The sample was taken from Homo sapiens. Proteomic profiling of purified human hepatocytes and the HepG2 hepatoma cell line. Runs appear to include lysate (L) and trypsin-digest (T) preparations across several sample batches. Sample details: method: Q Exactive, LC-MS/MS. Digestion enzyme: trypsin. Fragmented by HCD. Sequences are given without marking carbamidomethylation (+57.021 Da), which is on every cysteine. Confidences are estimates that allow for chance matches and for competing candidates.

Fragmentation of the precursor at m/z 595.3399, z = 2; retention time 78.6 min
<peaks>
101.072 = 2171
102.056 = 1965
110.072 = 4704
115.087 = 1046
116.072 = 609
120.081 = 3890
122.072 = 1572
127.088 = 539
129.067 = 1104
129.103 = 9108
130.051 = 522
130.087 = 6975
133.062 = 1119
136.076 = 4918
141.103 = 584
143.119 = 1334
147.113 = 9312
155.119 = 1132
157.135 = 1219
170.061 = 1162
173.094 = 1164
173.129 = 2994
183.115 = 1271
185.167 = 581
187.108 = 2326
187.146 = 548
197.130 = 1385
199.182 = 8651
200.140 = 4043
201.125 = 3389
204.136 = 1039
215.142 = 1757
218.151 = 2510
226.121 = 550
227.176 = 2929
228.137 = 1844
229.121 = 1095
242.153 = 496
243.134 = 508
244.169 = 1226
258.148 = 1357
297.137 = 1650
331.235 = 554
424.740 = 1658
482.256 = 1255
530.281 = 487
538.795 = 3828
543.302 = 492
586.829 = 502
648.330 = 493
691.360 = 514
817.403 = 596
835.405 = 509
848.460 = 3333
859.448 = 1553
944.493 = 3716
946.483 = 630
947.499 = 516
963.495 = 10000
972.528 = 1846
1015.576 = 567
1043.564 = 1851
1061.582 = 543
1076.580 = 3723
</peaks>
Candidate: ILDTERMLAK
Certainty: secure, 99%
Other possibilities: none found
Modifications: none; Formula: C51H92N14O16S; Theoretical neutral mass: 1188.6536 Da; Mass error: +9.7 ppm; Precursor neutral mass: 1188.665 Da
Explained peaks:
102.056: immonium E
129.103: y1-H2O
130.087: y1-NH3
147.113: y1
199.182: a2
200.140: y2-H2O
201.125: y2-NH3
218.151: y2
227.176: b2
229.121: internal-LD
331.235: y3
424.740: y7++
482.256: y8++
530.281: y9-NH3++
538.795: y9++
586.829: precursor-NH3++
848.460: y7
859.448: b7
946.483: y8-NH3
963.495: y8
972.528: b8
1043.564: b9
1076.580: y9